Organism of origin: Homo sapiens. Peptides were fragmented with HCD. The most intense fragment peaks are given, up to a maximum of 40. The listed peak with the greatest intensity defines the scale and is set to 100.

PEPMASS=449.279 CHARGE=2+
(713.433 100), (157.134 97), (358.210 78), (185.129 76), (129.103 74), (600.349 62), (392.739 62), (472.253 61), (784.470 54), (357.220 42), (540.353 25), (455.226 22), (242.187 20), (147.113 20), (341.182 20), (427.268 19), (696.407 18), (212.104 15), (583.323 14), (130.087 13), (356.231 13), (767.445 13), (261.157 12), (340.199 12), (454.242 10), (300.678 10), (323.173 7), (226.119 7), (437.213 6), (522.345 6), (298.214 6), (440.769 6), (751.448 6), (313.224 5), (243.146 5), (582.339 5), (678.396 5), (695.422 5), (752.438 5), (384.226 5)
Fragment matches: 129.103 is y1-H2O, 130.087 is y1-NH3, 147.113 is y1, 157.134 is a2, 185.129 is b2, 212.104 is int(NP), 242.187 is int(LK), 243.146 is y2-H2O, 261.157 is y2, 298.214 is b3, 300.678 is y5²⁺, 313.224 is int(ALK), 340.199 is y3-H2O, 341.182 is y3-NH3, 356.231 is int(LKN), 357.220 is y6²⁺, 358.210 is y3, 384.226 is y7-NH3²⁺, 392.739 is y7²⁺, 427.268 is int(ALKN), 440.769 is precursor-NH3²⁺, 454.242 is y4-H2O, 455.226 is y4-NH3, 472.253 is y4, 522.345 is b5-H2O, 540.353 is b5, 583.323 is y5-NH3, 600.349 is y5, 696.407 is y6-NH3, 713.433 is y6, 751.448 is b7, 767.445 is y7-NH3, 784.470 is y7
First choice: LALKNPNK
Confidence: 0.99
Also possible: -
PTMs: none | Elemental formula: C40H72N12O11 | Explained intensity: 96% | Bonds covered: 7 of 7 | Organism: Homo sapiens | Observed mass: 896.543 Da